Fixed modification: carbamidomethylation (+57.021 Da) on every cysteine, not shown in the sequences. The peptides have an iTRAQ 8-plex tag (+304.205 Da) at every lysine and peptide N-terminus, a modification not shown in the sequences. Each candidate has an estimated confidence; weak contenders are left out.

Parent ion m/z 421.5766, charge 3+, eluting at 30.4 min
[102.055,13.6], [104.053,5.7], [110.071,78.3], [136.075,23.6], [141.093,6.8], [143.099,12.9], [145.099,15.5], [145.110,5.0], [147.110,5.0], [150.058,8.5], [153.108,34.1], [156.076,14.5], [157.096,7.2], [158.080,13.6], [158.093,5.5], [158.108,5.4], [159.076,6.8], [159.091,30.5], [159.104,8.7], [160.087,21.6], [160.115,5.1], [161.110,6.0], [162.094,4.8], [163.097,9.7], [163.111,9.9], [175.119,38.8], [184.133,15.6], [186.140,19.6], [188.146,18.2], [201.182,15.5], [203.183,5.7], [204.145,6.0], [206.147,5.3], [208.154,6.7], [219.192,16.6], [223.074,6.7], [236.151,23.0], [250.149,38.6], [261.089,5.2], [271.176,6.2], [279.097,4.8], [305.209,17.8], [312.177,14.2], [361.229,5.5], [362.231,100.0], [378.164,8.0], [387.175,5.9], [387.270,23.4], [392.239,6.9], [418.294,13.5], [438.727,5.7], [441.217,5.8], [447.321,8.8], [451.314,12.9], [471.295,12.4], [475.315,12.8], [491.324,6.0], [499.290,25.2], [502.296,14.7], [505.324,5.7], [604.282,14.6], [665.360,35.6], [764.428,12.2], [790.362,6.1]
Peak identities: 175.12 (y(1)); 387.27 (y(3)); 502.30 (y(4)); 665.36 (y(5)); 764.43 (y(6)); 362.23 (b(1)); 499.29 (b(2)); 250.15 (b(2) 2+); 438.73 (b(5) 2+); 158.09 (y(1)-NH3); 271.18 (y(2)-NH3); 471.30 (a(2)); 279.10 (internal YD); 378.16 (internal VYD); 110.07 (imm H); 136.08 (imm Y); 305.21 (cleaved tag)
Sequence: GHVYDVLR
Chance of being right: 99%
Monoisotopic mass: 1261.7086 Da; Cleavages seen: 6 of 7; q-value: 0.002; From protein: Malic enzyme (C7M84_009761, A0A423T5V2); Precursor neutral mass: 1261.708 Da; Order not shown by the fragments: V6-L7

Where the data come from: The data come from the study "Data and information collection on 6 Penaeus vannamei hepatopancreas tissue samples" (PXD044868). Sample organism: Penaeus vannamei. Experimental condition: material: hepatopancreas; treatment: white spot syndrome virus infection; time: 12 h post infection. Digestion: trypsin. Spectra from Q Exactive HF.